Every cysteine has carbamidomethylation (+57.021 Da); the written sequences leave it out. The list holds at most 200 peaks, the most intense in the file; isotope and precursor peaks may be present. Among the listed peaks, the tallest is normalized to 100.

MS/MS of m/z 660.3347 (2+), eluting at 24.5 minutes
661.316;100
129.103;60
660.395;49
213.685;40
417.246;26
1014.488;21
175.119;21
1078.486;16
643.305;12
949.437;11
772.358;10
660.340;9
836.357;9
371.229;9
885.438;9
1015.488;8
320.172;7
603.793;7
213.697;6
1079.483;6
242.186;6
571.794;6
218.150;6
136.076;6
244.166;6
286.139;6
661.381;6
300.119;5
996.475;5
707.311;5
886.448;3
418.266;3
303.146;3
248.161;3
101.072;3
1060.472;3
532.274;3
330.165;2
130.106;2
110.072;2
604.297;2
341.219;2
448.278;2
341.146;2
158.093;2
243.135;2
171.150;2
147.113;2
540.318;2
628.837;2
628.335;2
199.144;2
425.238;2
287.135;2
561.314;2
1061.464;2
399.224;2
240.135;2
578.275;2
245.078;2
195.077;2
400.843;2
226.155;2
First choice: IKELEEM[Oxidation]QQR (firm)
PTMs: oxidation on M7
Chemical formula: C54H94N16O20S
Protein match: Differentially expressed in FDCP 6 homolog (DEF6, Q9H4E7)
Residues: 428-437
Annotated peaks: 1014.488 (y8-CH4SO), 175.119 (y1), 1078.486 (y8), 949.437 (y7), 772.358 (y6-CH4SO), 660.340 (precursor++), 836.357 (y6), 371.229 (b3), 885.438 (y7-CH4SO), 1015.488 (y8-CH4SO isotope), 603.793 (y9++), 1079.483 (y8 isotope), 242.186 (b2), 571.794 (y9-CH4SO++), 707.311 (y5), 886.448 (y7-CH4SO isotope), 101.072 (Q immonium), 1060.472 (y8-H2O), 604.297 (y9++ isotope), 158.093 (y1-NH3), 628.837 (precursor-CH4SO++ isotope), 628.335 (precursor-CH4SO++), 578.275 (y4)

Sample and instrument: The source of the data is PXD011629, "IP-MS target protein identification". The protease used was trypsin. The spectra were recorded with HCD fragmentation.